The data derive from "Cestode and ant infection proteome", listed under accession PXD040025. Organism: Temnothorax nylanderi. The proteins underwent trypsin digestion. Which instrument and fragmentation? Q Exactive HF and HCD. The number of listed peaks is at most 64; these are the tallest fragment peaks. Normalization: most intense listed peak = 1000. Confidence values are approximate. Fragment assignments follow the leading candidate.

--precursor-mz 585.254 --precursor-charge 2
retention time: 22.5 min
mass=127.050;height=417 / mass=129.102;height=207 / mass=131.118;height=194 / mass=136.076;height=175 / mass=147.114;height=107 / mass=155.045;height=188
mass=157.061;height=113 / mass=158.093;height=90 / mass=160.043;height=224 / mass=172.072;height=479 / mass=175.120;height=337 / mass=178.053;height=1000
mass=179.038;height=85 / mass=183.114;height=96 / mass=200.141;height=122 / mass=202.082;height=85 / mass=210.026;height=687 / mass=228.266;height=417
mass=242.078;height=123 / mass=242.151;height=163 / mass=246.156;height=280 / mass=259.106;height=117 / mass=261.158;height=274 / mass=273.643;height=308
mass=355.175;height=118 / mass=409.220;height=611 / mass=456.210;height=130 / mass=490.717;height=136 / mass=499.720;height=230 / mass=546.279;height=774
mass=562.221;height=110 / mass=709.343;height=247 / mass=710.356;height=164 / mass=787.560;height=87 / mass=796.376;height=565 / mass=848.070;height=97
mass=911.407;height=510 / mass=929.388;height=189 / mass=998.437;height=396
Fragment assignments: 175.120 = y1; 246.156 = y2; 409.220 = y3; 546.279 = y4; 709.343 = y5; 355.175 = y5 2+; 796.376 = y6; 911.407 = y7; 998.437 = y8; 499.720 = y8 2+; 172.072 = b2; 259.106 = b3; 158.093 = y1-NH3; 490.717 = y8-H2O 2+; 155.045 = b2-NH3; 242.078 = b3-NH3; 202.082 = int NS; 136.076 = Imm-Y
Proposed peptide: GNSDSYHYAR
ID confidence: very high
Runners-up: -
Chemical formula: C49H68N16O18
Calculated monoisotopic mass: 1168.4897 Da
Share of listed intensity explained: 51%
Bonds covered: 8 of 9
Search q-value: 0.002
Cleavage: one end was not made by the enzyme
Stretches of unproven order: G1-N2